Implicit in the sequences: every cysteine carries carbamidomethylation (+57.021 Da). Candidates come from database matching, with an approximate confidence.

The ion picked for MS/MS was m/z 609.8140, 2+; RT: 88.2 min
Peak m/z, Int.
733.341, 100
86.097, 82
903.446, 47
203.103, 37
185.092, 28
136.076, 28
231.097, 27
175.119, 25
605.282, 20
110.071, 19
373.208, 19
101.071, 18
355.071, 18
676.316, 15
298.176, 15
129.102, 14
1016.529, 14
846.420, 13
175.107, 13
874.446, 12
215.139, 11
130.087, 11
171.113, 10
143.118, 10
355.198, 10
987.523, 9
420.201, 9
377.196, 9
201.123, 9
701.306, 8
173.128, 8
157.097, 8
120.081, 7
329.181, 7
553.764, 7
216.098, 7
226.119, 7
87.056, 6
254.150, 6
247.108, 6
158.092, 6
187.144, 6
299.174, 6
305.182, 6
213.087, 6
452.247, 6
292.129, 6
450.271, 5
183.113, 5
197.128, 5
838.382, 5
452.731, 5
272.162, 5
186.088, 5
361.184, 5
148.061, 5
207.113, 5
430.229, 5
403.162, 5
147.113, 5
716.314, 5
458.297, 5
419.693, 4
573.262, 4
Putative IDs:
#1 TTLGIGAGQMNR (99%)
Modified residues: none
Formula: C49H87N17O17S
Precursor error: -4.3 ppm
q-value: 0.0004
Neutral mass: 1217.613 Da
Residues the ladder does not order: G8-Q9, M10-N11
Annotation: Imm-L/I 86.097, Imm-N 87.056, Imm-Q 101.071, LG-CO internal 143.118, y1-NH3 158.092, LG internal 171.113, a2 175.107, y1 175.119, b2-H2O 185.092, GQ internal 186.088, TL-CO internal 187.144, TL-H2O internal 197.128, b2 203.103, TL internal 215.139, TLG-H2O internal 254.150, TLG internal 272.162, b3-H2O 298.176, b4-H2O 355.198, b4 373.208, y3 420.201, y5 605.282, y6 676.316, y7-NH3 716.314, y7 733.341, y8 846.420, y9 903.446, y10 1016.529

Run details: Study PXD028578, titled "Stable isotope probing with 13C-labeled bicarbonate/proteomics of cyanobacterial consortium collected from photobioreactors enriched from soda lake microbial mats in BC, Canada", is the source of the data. The analysed material came from Phormidium sp. OSCR. Conditions of this sample: material: cell pellet; treatment: 13C-bicarbonate (2% 13C); setting: stirred photobioreactor, 16:8 h light:dark. Protein cleavage by trypsin. Note that the data were acquired on Q Exactive with HCD fragmentation.